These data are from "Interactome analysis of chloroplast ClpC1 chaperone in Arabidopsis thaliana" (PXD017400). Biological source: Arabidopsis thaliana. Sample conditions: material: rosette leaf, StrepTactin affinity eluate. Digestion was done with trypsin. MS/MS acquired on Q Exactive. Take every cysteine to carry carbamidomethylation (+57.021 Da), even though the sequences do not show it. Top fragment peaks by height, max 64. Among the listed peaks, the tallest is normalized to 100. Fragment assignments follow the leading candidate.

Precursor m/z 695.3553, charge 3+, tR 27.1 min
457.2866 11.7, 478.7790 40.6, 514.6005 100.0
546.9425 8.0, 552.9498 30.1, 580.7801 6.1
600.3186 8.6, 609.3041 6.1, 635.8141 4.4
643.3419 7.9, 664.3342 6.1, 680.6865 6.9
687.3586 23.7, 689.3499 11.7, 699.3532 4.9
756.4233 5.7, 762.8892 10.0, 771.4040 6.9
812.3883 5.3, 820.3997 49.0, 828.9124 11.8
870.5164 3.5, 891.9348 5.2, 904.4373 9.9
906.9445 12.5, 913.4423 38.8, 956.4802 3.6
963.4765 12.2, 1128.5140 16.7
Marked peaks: 687.36 = y_6; 478.78 = y_8 2+; 600.32 = y_10 2+; 771.40 = y_13 2+; 828.91 = y_14 2+; 1128.51 = b_10; 699.35 = b_12 2+; 906.94 = b_16 2+; 762.89 = y_13-NH3 2+; 820.40 = y_14-NH3 2+; 913.44 = y_15-NH3 2+; 689.35 = precursor-H2O 3+
Rank 1: AAVWN[Deamidated]GRENEIRPFGNPR (confidence 85%)
PTMs: deamidation on N5
Error: +4.5 ppm
Explained intensity: 50%
Residues whose order the peaks leave open: A1-W4, G6-E8, N9-E10, I11-R12, P13-N16, P17-R18